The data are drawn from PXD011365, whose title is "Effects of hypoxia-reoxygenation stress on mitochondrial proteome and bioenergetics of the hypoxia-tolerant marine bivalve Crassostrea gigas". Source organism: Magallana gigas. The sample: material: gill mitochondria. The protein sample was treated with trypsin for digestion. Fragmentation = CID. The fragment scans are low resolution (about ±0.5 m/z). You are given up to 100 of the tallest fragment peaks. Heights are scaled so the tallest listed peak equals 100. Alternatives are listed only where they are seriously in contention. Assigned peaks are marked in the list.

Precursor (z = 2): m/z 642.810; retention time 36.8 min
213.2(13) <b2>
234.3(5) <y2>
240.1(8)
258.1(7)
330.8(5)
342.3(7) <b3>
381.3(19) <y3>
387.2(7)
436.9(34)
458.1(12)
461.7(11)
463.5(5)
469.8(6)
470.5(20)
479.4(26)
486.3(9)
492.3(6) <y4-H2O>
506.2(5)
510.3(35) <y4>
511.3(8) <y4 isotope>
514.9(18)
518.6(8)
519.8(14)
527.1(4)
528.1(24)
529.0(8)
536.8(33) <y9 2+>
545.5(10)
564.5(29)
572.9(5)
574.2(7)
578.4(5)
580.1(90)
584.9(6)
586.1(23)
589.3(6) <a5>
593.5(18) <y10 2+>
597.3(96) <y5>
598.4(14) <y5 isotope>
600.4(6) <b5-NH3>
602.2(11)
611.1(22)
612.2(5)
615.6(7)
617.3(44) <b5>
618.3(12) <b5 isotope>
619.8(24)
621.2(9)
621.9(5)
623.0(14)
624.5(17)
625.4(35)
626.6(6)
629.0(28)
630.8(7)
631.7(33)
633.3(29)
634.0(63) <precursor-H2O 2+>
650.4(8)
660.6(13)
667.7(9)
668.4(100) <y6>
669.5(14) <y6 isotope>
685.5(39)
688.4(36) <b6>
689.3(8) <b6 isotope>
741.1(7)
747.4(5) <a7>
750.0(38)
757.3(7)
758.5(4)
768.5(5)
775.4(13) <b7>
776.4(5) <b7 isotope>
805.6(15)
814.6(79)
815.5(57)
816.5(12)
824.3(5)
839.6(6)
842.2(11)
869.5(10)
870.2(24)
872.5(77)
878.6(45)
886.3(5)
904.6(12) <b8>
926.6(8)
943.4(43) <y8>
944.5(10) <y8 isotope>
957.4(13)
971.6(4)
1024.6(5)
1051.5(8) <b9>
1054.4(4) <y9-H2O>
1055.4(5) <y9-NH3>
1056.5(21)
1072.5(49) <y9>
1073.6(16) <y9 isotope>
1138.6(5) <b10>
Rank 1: VLEQFASEM(+15.99)SK - confident
Chemical formula: C55H89N13O20S; Calculated monoisotopic mass: 1283.6068 Da; Matched intensity: 38%; Measured neutral mass: 1283.605 Da